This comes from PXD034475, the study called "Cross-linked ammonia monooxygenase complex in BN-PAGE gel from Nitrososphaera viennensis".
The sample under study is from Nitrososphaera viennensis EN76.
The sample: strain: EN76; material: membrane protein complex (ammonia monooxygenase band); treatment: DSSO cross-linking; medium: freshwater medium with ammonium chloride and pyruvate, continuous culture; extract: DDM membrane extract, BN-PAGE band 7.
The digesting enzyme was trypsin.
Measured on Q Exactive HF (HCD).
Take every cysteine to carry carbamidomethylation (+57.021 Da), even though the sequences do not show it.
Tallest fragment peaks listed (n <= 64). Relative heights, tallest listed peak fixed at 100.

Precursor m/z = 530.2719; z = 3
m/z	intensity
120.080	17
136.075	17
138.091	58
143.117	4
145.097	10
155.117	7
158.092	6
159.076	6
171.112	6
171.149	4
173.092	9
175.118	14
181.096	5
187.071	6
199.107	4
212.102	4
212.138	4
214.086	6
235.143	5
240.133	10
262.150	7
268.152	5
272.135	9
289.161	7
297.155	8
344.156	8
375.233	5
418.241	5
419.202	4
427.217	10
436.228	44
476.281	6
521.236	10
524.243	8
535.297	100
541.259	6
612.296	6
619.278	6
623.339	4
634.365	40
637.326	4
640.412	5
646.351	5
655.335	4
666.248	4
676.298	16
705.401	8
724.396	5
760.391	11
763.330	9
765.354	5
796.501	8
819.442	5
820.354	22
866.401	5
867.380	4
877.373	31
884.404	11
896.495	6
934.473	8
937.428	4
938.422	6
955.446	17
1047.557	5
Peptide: ATGNPTIDNAVVFNR - firm
Modifications: none; Chemical formula: C68H109N21O23; Calculated mass: 1587.8005 Da; Error: -4.2 ppm; Bonds covered: 11 of 14; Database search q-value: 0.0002; Protein's organism: Nitrososphaera viennensis; Residues the ladder does not order: A1-T2, G3-N4, P5-T6
Peaks accounted for: 535.297 y4, 436.228 y3, 634.365 y5, 120.080 F immonium, 955.446 b10, 175.118 y1, 884.404 b9, 145.097 a2, 427.217 int PTID, 173.092 b2, 272.135 y2-NH3, 344.156 b4, 705.401 y6, 524.243 b6-H2O, 934.473 y8, 289.161 y2, 541.259 int PTIDN, 171.112 int AV, 159.076 int TG, 938.422 b10-NH3, 158.092 y1-NH3, 612.296 int PTIDNA, 819.442 y7, 866.401 b9-H2O, 268.152 y4^2, 1047.557 y9, 181.096 int PT-H2O, 212.102 b3-H2O, 637.326 b7-H2O, 199.107 int PT, 419.202 y3-NH3, 143.117 int AV-CO, 867.380 b9-NH3, 655.335 b7, 937.428 b10-H2O